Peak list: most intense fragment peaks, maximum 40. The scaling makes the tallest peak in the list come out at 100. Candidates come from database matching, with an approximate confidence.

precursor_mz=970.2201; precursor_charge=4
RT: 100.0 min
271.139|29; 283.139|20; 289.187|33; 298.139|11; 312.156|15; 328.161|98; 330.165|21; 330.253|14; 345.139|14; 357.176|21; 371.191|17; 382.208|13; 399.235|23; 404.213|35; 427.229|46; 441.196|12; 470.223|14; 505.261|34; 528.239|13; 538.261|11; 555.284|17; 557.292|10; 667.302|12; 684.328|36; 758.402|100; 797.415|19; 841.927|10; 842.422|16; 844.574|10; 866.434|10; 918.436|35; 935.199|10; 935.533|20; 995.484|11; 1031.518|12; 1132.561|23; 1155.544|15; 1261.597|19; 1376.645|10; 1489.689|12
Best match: [Carbamidomethyl]-VGNVQELSELSEQVLETLHDAMHETLC[Carbamidomethyl]PGVTDAAK - 40%; else other - 60%
Precursor neutral mass: 3876.851 Da
Interpreted peaks:
271.139|29 GNV internal; 283.139|20 none; 289.187|33 y3; 298.139|11 none; 312.156|15 ELS-18 internal; 328.161|98 b3; 330.165|21 ELS internal; 330.253|14 none; 345.139|14 SEQ internal; 357.176|21 VQE internal; 371.191|17 y8-17(2+); 382.208|13 none; 399.235|23 a4; 404.213|35 y4; 427.229|46 b4; 441.196|12 none; 470.223|14 PGVTD internal; 505.261|34 y5; 528.239|13 none; 538.261|11 b5-17; 555.284|17 b5; 557.292|10 none; 667.302|12 b6-17; 684.328|36 b6; 758.402|100 y8; 797.415|19 b7; 841.927|10 none; 842.422|16 none; 844.574|10 none; 866.434|10 b8-18; 918.436|35 y9; 935.199|10 none; 935.533|20 none; 995.484|11 b9-18; 1031.518|12 y10; 1132.561|23 y11; 1155.544|15 none; 1261.597|19 y12; 1376.645|10 y25(2+); 1489.689|12 none

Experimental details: The sample is from Homo sapiens. Recorded for this sample: material: Achilles tendon biopsy; clinical group: acute Achilles tendon rupture; method: C18 nanoLC, Q Exactive HF, data-dependent HCD. The protein sample was treated with trypsin for digestion. Ions fragmented via HCD.